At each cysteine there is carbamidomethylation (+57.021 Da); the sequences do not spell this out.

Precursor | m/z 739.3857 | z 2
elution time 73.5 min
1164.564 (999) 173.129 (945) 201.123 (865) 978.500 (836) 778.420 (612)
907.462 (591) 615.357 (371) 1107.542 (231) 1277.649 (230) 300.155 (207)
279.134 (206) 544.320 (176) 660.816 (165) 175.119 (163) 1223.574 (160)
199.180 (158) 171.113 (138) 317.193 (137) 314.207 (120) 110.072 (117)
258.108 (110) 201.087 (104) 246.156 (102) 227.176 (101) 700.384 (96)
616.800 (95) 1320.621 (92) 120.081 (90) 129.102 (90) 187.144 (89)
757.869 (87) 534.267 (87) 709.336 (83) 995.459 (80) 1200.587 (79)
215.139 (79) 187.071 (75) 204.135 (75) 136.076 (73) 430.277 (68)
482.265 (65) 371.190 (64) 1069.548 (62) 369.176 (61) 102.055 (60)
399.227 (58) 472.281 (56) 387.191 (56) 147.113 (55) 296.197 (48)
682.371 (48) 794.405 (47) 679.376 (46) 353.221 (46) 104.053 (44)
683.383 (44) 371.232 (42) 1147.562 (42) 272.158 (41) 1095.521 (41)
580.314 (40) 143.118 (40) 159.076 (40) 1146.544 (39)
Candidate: SLLGEAEYANLAAR [99%]
Formula: C64H104N18O22
Monoisotopic mass: 1476.7573 Da
Explained intensity: 73%
Protein match: FMN-binding protein (nosR, A0A9W6GYX7)
Residues: 223-236
Peaks accounted for:
175.12 → y1
246.16 → y2
317.19 → y3
430.28 → y4
544.32 → y5
615.36 → y6
778.42 → y7
907.46 → y8
978.50 → y9
1107.54 → y10
1164.56 → y11
1277.65 → y12
201.12 → b2
314.21 → b3
371.23 → b4
1146.54 → y11-H2O
296.20 → b3-H2O
353.22 → b4-H2O
482.27 → b5-H2O
173.13 → a2
143.12 → LG-CO internal
159.08 → GE-CO internal
171.11 → LG internal
187.07 → GE internal
201.09 → EA internal
258.11 → GEA internal
300.16 → LGE internal
371.19 → LGEA internal
102.06 → immonium E
136.08 → immonium Y
Likely also present: ILSSVEAPPPPGGSMDVGQTFK [z=3] - y1 147.11, b2 227.18, y6 679.38, b7 700.38, y7 794.41, y12 1223.57, y13 1320.62

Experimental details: The sample was taken from Methylocystis hydrogenophila. Recorded for this sample: strain: SC2; material: cells. Enzyme: trypsin. The instrument used was Q Exactive.